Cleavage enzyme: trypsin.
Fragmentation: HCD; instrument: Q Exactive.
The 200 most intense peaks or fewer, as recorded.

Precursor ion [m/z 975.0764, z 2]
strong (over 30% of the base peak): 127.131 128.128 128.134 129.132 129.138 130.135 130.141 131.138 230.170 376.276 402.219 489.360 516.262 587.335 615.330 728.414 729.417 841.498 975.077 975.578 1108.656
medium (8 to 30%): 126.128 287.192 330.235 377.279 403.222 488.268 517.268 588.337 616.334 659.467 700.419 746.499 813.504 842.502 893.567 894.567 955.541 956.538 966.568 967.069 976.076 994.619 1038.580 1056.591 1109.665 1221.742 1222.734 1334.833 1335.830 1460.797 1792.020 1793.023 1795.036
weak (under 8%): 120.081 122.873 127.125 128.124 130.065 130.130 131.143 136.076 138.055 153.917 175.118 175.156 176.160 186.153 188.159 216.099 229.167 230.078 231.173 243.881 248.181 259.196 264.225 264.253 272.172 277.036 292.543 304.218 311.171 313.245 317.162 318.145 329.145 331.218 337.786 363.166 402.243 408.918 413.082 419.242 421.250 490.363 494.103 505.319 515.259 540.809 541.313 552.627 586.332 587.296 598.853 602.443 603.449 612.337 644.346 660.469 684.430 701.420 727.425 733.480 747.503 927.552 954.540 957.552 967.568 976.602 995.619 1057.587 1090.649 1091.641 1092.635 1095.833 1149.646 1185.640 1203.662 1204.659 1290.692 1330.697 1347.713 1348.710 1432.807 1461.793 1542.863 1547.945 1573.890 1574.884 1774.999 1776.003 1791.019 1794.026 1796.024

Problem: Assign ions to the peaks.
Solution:
376.28  y1 +K[TMT6plex]
489.36  y2 +L
602.44  y3 +L
659.47  y4 +G
746.50  y5 +S
893.57  y6 +F
994.62  y7 +T
1108.66  y8 +N
1221.74  y9 +I
1334.83  y10 +L
1547.95  y12 +NV
287.19  b1 +[TMT6plex]-G
402.22  b2 +D
516.26  b3 +N
615.33  b4 +V
728.41  b5 +L
841.50  b6 +I
955.54  b7 +N
1056.59  b8 +T
1203.66  b9 +F
1290.69  b10 +S
1347.71  b11 +G
1460.80  b12 +L
1573.89  b13 +L
1090.65  y8-H2O
1091.64  y8-NH3
1038.58  b8-H2O
1185.64  b9-H2O
1330.70  b11-NH3
259.20  a1
488.27  a3
587.34  a4
700.42  a5
813.50  a6
927.55  a7
1432.81  a12
966.57  precursor-NH3++
975.08  precursor++
216.10  int(NT)
230.08  int(DN)
329.15  int(DNV)
363.17  int(NTF)
120.08  imm(F)
230.17  intact tag
126.13  reporter ion
127.13  reporter ion
127.13  reporter ion
128.12  reporter ion
128.13  reporter ion
128.13  reporter ion
129.13  reporter ion
129.14  reporter ion
130.13  reporter ion
130.14  reporter ion
130.14  reporter ion
131.14  reporter ion
131.14  reporter ion
231.17  intact tag M+1
377.28  y1 M+1
403.22  b2 M+1
490.36  y2 M+1
517.27  b3 M+1
588.34  a4 M+1
603.45  y3 M+1
616.33  b4 M+1
660.47  y4 M+1
701.42  a5 M+1
729.42  b5 M+1
747.50  y5 M+1
842.50  b6 M+1
894.57  y6 M+1
956.54  b7 M+1
967.07  precursor-NH3++ M+1
967.57  precursor-NH3++ M+2
975.58  precursor++ M+1
976.08  precursor++ M+2
995.62  y7 M+1
1057.59  b8 M+1
1109.67  y8 M+1
1204.66  b9 M+1
1335.83  y10 M+1
1348.71  b11 M+1
1461.79  b12 M+1
1574.88  b13 M+1

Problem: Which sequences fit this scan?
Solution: [TMT6plex]-GDNVLINTFSGLLK[TMT6plex] (confidence 99%)

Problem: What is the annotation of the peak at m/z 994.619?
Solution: The peak at m/z 994.619 is assigned to y7, which represents the last 7 residues (TFSGLLK), charge 1+.

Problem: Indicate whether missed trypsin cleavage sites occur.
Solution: No.

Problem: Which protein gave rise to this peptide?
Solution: Mitogen-activated protein kinase kinase kinase 6 (MAP3K6, O95382), residues 774 to 787.

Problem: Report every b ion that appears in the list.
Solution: b1, b2, b3, b4, b5, b6, b7, b8, b9, b10, b11, b12 and b13.